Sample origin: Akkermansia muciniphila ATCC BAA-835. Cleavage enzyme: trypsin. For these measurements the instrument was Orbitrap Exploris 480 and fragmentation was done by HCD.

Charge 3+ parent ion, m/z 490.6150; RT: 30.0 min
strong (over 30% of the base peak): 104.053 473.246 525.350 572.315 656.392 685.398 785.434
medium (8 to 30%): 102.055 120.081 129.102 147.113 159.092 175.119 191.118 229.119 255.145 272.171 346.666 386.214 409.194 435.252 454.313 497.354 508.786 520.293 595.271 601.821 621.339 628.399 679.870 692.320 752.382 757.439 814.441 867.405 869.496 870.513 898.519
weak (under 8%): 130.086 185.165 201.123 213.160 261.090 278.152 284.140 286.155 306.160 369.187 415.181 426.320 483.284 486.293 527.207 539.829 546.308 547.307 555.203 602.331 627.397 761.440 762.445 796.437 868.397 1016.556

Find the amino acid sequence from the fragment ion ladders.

Precursor m/z 490.6150, charge 3+, neutral mass 1468.823 Da.

Take water plus a proton (19.018) as the start and read the y series from the C-terminus:
y1 175.119: +156.101 = R
y2 272.171: +97.052 = P
y3 386.214: +114.043 = N
y4 473.246: +87.032 = S
y5 572.315: +99.069 = V
y6 685.398: +113.083 = L/I
y7 814.441: +129.043 = E
The last y ion falls 655.39 short of MH+, which corresponds to a gap, not read here

b ions, from the N-terminus, starting at a proton (1.007):
b ion 454.313: +453.306 = a gap, not read here
b ion 525.350: +71.037 = A
b ion 656.392: +131.042 = M
b ion 785.434: +129.042 = E
b ion 898.519: +113.085 = L/I

Result: {453.306}AMELVSNPR, incomplete where a mass is shown. Mass does not tell L from I, so L stands for either.

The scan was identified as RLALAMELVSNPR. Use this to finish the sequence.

453.306 Da is RLAL, whose residues add up to 453.306.
Whole peptide: calculated 1468.818 Da, measured 1468.823.

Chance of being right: 0.99
Fragment annotation:
102.055,imm(E)
104.053,imm(M)
175.119,y_1
185.165,int LV-CO
213.160,int LV
255.145,y_2-NH3
261.090,int ME
272.171,y_2
369.187,y_3-NH3
386.214,y_3
426.320,a_4
454.313,b_4
473.246,y_4
497.354,a_5
525.350,b_5
572.315,y_5
628.399,a_6
656.392,b_6
685.398,y_6
757.439,a_7
785.434,b_7
796.437,y_7-H2O
814.441,y_7
898.519,b_8
Further peaks fit a co-eluting peptide: LDMTMLTR/2 at m/z 490.75, with b_2 229.119, y_4 520.293, y_5 621.339, y_6 752.382, y_7 867.405